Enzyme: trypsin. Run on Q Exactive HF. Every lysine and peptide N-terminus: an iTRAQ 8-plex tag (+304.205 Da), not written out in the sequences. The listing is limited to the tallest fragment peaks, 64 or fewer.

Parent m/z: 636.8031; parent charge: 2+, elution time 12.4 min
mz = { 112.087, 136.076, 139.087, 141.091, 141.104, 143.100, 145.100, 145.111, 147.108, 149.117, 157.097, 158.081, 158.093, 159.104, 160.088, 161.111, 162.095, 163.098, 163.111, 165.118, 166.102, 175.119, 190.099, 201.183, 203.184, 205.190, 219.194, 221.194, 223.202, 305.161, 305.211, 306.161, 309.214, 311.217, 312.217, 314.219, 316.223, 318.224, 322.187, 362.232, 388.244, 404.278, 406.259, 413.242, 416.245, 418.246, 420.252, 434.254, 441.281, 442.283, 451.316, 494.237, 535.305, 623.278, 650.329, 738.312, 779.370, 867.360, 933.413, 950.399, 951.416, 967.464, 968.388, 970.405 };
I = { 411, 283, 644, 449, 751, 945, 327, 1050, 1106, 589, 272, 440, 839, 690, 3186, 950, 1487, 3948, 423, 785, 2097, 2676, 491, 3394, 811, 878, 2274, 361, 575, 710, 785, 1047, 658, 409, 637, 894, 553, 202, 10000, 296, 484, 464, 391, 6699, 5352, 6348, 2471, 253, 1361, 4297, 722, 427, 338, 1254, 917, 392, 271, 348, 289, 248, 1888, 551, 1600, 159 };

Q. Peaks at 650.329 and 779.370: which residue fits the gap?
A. Here the gap is 129.041, a match for glutamate (E) with its residue mass of 129.043.

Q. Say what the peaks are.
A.
y2 322.187
y1 175.119
b6 951.416
y5 623.278
b3 650.329
y1-NH3 158.093
tag ion 305.211
y2-NH3 305.161
y4 494.237
imm(R-NH3) 112.087
y6 738.312
b1 406.259
y7 867.360
b2 535.305
b6-H2O 933.413
b4 779.370

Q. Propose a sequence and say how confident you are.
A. TEDEGDFR
Probability: 99%

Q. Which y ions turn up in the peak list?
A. y1, y2, y4, y5, y6 and y7.

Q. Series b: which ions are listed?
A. b1, b2, b3, b4 and b6.